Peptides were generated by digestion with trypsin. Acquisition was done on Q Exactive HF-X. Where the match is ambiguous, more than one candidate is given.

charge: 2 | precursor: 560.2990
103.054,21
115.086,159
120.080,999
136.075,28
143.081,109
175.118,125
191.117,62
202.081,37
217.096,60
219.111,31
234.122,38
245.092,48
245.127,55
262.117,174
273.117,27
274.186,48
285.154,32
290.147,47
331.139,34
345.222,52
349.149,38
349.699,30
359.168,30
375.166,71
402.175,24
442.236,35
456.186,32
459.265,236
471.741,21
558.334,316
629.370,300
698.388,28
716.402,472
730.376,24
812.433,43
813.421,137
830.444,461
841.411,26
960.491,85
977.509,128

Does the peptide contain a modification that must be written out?
The answer is no.

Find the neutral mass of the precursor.
By the relation M = (m/z − 1.00728) × 2, M is 1118.583 Da.

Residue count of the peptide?
Length: 11 residues.

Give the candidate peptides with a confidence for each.
AAFNSAVNAVR
Probability correct: 99%

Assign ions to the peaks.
{"immonium F": 120.08, "y7": 716.40, "y8": 830.44, "y5": 558.33, "y6": 629.37, "y4": 459.27, "int FN": 262.12, "a2": 115.09, "y8-NH3": 813.42, "y9": 977.51, "y1": 175.12, "b2": 143.08, "y9-NH3": 960.49, "int AF-CO": 191.12, "y3": 345.22, "y2": 274.19, "b3": 290.15, "y8-H2O": 812.43, "int FN-CO": 234.12, "int FNS": 349.15, "int NS": 202.08, "y4-NH3": 442.24, "int FNS-H2O": 331.14, "int AVN": 285.15, "int AF": 219.11, "y7-H2O++": 349.70, "y7-H2O": 698.39, "int NSA": 273.12}

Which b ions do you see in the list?
b2 and b3.

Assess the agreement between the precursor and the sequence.
The calculated m/z comes out at 560.2989, for an error of +0.2 ppm.

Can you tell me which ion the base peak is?
Identity of m/z 120.080: immonium F - the immonium ion of phenylalanine.